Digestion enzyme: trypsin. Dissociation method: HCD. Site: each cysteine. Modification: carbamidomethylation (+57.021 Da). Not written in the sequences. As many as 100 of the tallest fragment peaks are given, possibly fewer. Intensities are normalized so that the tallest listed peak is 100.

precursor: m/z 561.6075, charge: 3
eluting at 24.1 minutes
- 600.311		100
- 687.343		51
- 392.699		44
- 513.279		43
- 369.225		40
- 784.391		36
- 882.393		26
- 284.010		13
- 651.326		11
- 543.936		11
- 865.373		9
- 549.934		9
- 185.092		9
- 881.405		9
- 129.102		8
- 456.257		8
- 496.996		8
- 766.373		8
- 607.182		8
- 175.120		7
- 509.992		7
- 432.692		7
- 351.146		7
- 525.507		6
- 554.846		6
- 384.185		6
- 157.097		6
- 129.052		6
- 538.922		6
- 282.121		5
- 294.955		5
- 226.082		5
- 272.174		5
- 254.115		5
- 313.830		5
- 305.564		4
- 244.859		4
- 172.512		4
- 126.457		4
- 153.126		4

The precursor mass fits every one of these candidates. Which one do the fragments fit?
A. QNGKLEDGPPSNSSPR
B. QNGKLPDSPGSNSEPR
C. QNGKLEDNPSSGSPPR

C, namely QNGKLEDNPSSGSPPR. b and y ions matched in the spectrum: 2 for A, 2 for B and 9 for C.

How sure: almost certain
Ions assigned:
  175.120 y1
  272.174 y2
  369.225 y3
  456.257 y4
  513.279 y5
  600.311 y6
  687.343 y7
  784.391 y8
  392.699 y8^2+
  226.082 b2-NH3
  282.121 b3-H2O
  384.185 b7-H2O^2+
  881.405 b8-H2O
  882.393 b8-NH3
  157.097 int. PS-CO
  185.092 int. PS